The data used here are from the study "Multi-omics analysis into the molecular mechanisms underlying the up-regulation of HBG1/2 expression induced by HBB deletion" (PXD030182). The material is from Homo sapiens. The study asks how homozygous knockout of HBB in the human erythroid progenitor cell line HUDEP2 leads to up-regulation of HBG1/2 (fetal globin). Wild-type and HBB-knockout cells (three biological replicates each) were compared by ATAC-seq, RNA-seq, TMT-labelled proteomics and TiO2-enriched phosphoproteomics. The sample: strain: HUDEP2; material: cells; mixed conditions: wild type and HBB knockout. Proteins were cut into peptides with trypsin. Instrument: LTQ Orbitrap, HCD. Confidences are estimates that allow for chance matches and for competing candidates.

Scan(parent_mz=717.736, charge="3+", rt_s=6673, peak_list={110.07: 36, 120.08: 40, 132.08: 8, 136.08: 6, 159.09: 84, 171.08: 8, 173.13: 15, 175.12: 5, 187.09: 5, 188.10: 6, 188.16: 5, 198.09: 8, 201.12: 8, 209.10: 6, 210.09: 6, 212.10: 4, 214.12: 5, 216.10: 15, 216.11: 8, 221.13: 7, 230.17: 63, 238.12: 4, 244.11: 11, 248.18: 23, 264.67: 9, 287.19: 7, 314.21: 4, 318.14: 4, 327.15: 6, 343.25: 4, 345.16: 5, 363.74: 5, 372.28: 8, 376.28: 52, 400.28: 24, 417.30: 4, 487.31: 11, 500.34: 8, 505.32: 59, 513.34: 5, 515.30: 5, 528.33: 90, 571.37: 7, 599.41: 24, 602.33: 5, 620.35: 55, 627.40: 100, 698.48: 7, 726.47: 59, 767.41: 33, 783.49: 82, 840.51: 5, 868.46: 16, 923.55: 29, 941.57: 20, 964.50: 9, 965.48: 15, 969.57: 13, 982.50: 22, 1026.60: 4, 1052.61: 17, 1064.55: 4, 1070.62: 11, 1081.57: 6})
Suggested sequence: (+229.16)-GIQVVGWTVNTFDEK(+229.16)
Est. probability: 0.99
Modifications: a TMT 6/10/11-plex tag on the N-terminus and a TMT 6/10/11-plex tag on K15; Molecular formula: C93[13C]8H157N21[15N]2O28; Monoisotopic mass: 2150.1777 Da; Share of listed intensity explained: 83%; Bond coverage: 14 of 14; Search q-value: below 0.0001; From protein: Glycerophosphodiester phosphodiesterase 1 (GDE1, Q9NZC3); Residues: 293-307; Stretches of unproven order: none
Peak labels: 120.08 -> imm F; 159.09 -> imm W; 173.13 -> int(TV-CO); 188.10 -> int(NT-CO); 198.09 -> int(NT-H2O); 201.12 -> int(TV); 214.12 -> int(VN); 216.10 -> int(NT); 216.11 -> int(GW-CO); 230.17 -> whole tag; 244.11 -> int(GW); 287.19 -> b1; 327.15 -> int(GWT-H2O); 345.16 -> int(GWT); 372.28 -> a2; 376.28 -> y1; 400.28 -> b2; 487.31 -> y2-H2O; 500.34 -> a3; 505.32 -> y2; 528.33 -> b3; 599.41 -> a4; 602.33 -> y3-H2O; 620.35 -> y3; 627.40 -> b4; 698.48 -> a5; 726.47 -> b5; 767.41 -> y4; 783.49 -> b6; 868.46 -> y5; 941.57 -> a7; 964.50 -> y6-H2O; 965.48 -> y6-NH3; 969.57 -> b7; 982.50 -> y6; 1052.61 -> b8-H2O; 1064.55 -> y7-NH3; 1070.62 -> b8; 1081.57 -> y7